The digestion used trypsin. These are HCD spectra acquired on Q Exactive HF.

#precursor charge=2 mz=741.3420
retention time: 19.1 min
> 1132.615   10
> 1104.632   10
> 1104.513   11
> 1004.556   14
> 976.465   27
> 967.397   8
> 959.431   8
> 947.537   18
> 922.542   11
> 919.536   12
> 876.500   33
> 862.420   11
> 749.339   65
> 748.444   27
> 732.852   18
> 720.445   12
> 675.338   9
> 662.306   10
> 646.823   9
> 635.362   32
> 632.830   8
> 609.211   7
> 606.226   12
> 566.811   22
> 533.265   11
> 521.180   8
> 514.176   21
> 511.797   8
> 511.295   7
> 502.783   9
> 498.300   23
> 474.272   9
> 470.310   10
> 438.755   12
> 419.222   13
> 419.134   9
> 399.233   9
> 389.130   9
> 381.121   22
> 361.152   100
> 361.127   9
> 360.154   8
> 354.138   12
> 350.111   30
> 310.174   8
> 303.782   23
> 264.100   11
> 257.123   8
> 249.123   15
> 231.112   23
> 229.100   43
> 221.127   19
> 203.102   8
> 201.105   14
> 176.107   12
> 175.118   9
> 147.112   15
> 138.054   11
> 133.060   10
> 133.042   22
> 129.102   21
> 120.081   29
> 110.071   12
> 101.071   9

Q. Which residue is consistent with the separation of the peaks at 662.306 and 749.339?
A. Observed difference: 87.033. Matching residue: serine (S). Residue mass: 87.032.

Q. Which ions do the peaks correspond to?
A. y1 = 147.112 | y4 = 419.222 | y5 = 533.265 | y6 = 662.306 | y7 = 749.339 | y8 = 862.420 | y9 = 976.465 | y10 = 1104.513 | b2 = 249.123 | y1-H2O = 129.102 | y9-NH3 = 959.431 | b2-H2O = 231.112 | b3-H2O = 360.154 | a2 = 221.127 | imm. Q = 101.071 | imm. F = 120.081

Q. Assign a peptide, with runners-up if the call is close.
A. {"FTEQNISENSNAK": "high"}

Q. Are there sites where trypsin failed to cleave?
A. No missed sites.

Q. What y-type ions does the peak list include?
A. y1, y4, y5, y6, y7, y8, y9 and y10.

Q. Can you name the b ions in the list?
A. b2.

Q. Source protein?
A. Uncharacterized protein LOC116287253 isoform X1 (LOC116287253, A0A6P8H2A9, Actinia tenebrosa), residues 2245 to 2257.